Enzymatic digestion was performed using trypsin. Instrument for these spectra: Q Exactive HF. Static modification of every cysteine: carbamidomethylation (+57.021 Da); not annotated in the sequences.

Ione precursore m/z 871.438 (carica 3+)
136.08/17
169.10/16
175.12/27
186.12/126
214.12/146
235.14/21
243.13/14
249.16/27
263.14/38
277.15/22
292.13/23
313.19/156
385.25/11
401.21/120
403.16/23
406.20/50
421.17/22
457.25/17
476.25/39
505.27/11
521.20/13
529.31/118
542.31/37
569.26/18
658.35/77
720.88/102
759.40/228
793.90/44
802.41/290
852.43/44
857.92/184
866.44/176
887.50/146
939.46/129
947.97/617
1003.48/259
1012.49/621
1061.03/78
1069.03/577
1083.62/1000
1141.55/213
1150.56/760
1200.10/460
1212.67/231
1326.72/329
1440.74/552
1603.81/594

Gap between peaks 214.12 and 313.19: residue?
Delta = 99.07; match: valine (V) (residue mass 99.07).

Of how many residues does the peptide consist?
The peptide is 21 residues long.

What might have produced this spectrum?
NVVYIEYQYNNEPVKTEKPER
Probability correct: 99%

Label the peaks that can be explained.
immonium Y at 136.08; y1 at 175.12; a2 at 186.12; b2 at 214.12; int(VY-CO) at 235.14; int(IE) at 243.13; int(YI-CO) at 249.16; int(VY) at 263.14; int(YI) at 277.15; int(YQ) at 292.13; b3 at 313.19; y3 at 401.21; int(EYQ-H2O) at 403.16; int(YIE) at 406.20; int(EYQ) at 421.17; b4 at 476.25; int(VYIE) at 505.27; int(YNNE) at 521.20; y4 at 529.31; y9^2 at 542.31; int(YIEY) at 569.26; y5 at 658.35; y12^2 at 720.88; y6 at 759.40; y13-NH3^2 at 793.90; y13^2 at 802.41; y14-NH3^2 at 857.92; y14^2 at 866.44; y7 at 887.50; y15-NH3^2 at 939.46; y15^2 at 947.97; y16-H2O^2 at 1003.48; y16^2 at 1012.49; y17^2 at 1069.03; y9 at 1083.62; y18-H2O^2 at 1141.55; y18^2 at 1150.56; y19^2 at 1200.10; y10 at 1212.67; y12 at 1440.74; y13 at 1603.81

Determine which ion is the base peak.
The ion observed at m/z 1083.62 is y9. It represents the last 9 residues (PVKTEKPER), charge 1+.

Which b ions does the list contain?
b2, b3 and b4.

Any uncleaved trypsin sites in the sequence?
1: after K15.

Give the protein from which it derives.
Hyaluronan/mRNA-binding protein domain-containing protein (PPAR00522_LOCUS22062, A0A7S0YTW5, Polytomella parva), residues 100 to 120.